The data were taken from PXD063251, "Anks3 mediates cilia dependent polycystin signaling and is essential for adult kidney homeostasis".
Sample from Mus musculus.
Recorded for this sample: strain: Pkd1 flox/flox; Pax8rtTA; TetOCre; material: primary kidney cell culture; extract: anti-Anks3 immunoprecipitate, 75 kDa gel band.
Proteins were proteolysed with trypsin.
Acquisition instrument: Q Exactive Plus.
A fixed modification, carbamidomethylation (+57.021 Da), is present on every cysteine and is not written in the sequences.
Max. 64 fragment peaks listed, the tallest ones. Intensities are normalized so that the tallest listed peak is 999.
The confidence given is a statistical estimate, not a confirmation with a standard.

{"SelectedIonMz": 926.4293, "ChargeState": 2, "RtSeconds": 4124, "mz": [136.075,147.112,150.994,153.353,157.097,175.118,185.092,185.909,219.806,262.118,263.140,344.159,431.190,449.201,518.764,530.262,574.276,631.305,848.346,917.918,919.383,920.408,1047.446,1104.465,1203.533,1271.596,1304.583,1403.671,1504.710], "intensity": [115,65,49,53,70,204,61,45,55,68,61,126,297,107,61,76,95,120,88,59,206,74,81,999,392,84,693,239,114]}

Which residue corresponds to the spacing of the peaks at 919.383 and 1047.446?
The peaks are 128.063 apart, matching glutamine (Q) with residue mass 128.059.

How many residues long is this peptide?
It contains 17 residues.

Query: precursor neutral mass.
Computed: 1850.844 Da. Method: (m/z − 1.00728) × 2.

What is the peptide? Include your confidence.
SPYTVTVGQACNPAACR [high, 99%]

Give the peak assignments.
136.08: immonium Y
157.10: a2
175.12: y1
185.09: b2
431.19: b4-H2O
449.20: b4
530.26: b5-H2O
574.28: y5
631.31: b6-H2O
848.35: y7
917.92: prec-NH3^2
919.38: y8
1047.45: y9
1104.47: y10
1203.53: y11
1304.58: y12
1403.67: y13
1504.71: y14

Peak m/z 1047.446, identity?
Identity of m/z 1047.446: y9 - the last 9 residues (QACNPAACR), charge 1+.

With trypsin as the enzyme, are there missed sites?
Missed sites: 0.